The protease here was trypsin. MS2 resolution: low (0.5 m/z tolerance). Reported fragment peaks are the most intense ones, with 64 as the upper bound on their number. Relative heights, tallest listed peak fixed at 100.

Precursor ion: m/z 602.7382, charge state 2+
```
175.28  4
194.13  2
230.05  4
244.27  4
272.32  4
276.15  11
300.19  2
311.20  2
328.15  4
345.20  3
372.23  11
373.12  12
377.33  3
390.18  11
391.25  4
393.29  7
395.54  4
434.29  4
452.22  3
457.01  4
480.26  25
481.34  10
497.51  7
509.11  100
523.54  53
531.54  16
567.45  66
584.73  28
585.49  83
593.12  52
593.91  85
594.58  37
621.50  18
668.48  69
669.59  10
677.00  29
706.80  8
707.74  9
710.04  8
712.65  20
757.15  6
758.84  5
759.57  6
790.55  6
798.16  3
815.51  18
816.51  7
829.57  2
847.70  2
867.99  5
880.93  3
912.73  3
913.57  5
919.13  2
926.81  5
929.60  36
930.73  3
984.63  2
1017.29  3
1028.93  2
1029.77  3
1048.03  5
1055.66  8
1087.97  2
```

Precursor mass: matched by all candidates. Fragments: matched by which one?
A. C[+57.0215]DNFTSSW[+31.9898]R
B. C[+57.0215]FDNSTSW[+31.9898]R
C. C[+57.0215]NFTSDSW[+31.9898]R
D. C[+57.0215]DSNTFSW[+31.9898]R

A, sequence C[+57.0215]DNFTSSW[+31.9898]R.

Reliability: highly likely
Annotated peaks: y1 at 175.28, b2 at 276.15, b3-H2O at 372.23, b3-NH3 at 373.12, b3 at 390.18, b3 13C at 391.25, y2 at 393.29, y3 at 480.26, y3 13C at 481.34, y4 at 567.45, precursor-H2O++ at 593.91, b5-NH3 at 621.50, y5 at 668.48, y5 13C at 669.59, y6 at 815.51, y6 13C at 816.51, y7 at 929.60, y7 13C at 930.73